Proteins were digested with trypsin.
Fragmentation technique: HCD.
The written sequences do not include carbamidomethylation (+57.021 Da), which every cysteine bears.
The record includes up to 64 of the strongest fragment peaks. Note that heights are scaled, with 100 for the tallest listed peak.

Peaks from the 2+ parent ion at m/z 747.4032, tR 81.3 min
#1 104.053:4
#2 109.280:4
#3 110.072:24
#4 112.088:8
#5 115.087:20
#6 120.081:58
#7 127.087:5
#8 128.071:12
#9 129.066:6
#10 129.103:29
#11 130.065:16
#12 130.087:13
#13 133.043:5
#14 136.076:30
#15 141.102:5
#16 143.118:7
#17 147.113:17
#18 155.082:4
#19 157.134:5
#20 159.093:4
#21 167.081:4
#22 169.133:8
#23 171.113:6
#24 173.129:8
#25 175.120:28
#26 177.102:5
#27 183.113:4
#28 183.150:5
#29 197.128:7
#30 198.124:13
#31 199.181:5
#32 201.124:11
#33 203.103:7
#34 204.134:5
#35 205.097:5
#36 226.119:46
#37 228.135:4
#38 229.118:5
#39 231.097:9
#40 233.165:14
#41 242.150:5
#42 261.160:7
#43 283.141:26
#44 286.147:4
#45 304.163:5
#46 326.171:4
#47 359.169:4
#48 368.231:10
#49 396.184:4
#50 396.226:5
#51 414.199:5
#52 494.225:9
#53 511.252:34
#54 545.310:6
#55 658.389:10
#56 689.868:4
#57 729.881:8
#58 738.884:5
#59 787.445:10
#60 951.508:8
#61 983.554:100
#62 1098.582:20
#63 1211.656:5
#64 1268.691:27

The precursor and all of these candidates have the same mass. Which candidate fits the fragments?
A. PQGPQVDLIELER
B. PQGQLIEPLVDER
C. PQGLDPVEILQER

C, that is, PQGLDPVEILQER. The b and y ion matches total 6 for A, 6 for B and 12 for C.

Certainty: 0.99
Marked peaks:
y1: 175.120
y2: 304.163
y4: 545.310
y5: 658.389
y8: 983.554
y9: 1098.582
y10: 1211.656
y11: 1268.691
b2: 226.119
b3: 283.141
b4: 396.226
b5: 511.252
y12-H2O^2+: 689.868
b5-NH3: 494.225
a2: 198.124
a4: 368.231
prec-NH3^2+: 738.884
GL-CO internal: 143.118
PV-CO internal: 169.133
GL internal: 171.113
PV internal: 197.128
LD-CO internal: 201.124
LD internal: 229.118
LQ internal: 242.150
LDP internal: 326.171
QGLD internal: 414.199
imm. R-NH3: 112.088